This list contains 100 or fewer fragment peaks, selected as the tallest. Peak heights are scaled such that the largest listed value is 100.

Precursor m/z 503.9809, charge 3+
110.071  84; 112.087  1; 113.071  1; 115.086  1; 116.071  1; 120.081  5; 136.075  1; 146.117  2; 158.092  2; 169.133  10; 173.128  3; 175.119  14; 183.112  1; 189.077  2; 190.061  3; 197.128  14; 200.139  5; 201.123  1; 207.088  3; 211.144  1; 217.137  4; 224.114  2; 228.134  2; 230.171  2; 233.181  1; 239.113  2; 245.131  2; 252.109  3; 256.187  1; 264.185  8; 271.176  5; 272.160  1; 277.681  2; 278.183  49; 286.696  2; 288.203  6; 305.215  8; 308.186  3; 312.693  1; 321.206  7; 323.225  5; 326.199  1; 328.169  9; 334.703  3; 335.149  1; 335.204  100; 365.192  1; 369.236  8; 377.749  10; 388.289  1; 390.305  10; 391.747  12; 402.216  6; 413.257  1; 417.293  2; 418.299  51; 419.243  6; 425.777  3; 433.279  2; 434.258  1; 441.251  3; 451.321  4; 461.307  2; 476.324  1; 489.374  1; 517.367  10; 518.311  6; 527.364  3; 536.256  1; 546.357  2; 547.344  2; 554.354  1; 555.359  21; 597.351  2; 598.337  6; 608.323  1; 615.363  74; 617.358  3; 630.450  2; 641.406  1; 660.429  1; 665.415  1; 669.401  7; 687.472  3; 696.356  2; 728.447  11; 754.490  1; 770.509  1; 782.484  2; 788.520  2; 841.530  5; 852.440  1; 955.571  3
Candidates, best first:
  (tmtpro)-IHNLIPVMLR, probability 99%
PTMs: a TMTpro tag on the N-terminus; Intensity explained: 81%; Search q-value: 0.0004; Protein: Atypical kinase COQ8A, mitochondrial (COQ8A, Q8NI60); Observed mass: 1508.921 Da
Fragment assignments: {"immonium H": 110.071, "immonium R-17": 112.087, "y1-17": 158.092, "internal PV-28": 169.133, "y1": 175.119, "internal PV": 197.128, "internal NL-28": 200.139, "internal IP": 211.144, "internal ML-28": 217.137, "internal HN-28": 224.114, "internal NL": 228.134, "internal ML": 245.131, "internal HN": 252.109, "y2-17": 271.176, "b2^2": 278.183, "y2": 288.203, "cleaved tag": 305.215, "y5^2": 308.186, "b3-18^2": 326.199, "internal PVM": 328.169, "b3^2": 335.204, "internal HNL": 365.192, "a1": 390.305, "b4^2": 391.747, "y3-17": 402.216, "b1": 418.299, "y3": 419.243, "internal IPVM": 441.251, "y4": 518.311, "a2": 527.364, "b2": 555.359, "y5-17": 598.337, "y5": 615.363, "a3": 641.406, "b3": 669.401, "y6": 728.447, "a4": 754.490, "b4": 782.484, "y7": 841.530, "y8": 955.571}

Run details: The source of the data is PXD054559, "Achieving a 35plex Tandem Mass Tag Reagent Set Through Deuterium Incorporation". The sample was taken from Homo sapiens. Sample conditions: material: cells. The protease here was trypsin. How were the ions fragmented? By HCD.